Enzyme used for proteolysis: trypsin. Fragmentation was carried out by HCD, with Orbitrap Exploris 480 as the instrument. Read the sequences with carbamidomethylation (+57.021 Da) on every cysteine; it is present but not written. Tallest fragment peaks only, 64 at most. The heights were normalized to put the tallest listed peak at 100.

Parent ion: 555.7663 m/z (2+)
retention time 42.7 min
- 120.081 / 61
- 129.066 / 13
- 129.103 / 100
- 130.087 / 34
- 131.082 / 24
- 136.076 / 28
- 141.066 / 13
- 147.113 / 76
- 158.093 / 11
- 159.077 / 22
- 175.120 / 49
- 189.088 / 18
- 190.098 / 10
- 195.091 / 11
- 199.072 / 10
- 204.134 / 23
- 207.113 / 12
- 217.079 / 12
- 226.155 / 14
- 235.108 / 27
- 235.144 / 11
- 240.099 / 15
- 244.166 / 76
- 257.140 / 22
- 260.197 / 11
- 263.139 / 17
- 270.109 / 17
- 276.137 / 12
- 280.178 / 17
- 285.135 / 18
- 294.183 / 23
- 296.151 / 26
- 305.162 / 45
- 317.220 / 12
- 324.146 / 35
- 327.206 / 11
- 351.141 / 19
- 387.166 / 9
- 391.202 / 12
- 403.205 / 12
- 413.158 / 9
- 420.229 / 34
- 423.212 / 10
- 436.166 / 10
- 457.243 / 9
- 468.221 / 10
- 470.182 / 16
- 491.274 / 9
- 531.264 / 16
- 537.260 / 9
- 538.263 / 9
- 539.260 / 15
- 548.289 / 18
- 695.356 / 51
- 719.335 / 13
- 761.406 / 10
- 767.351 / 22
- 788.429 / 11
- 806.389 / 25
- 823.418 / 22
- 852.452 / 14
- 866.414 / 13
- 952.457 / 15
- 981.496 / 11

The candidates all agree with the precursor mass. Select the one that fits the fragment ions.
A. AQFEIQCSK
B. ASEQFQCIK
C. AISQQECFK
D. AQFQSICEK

Selected: B, ASEQFQCIK.

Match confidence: confident
Assigned peaks:
ion	m/z
y1	147.11
y2	260.20
y3	420.23
y4	548.29
y5	695.36
y6	823.42
y7	952.46
b2	159.08
y1-H2O	129.10
y1-NH3	130.09
y3-NH3	403.21
y4-NH3	531.26
y6-NH3	806.39
y7-NH3^2	468.22
b2-H2O	141.07
b3-H2O	270.11
a2	131.08
int FQC	436.17
Imm-F	120.08
Likely co-fragmented peptide: HWVNTEVPK [z=2] - y2 244.17, b2 324.15, b3 423.21, b4 537.26, b6 767.35, b7 866.41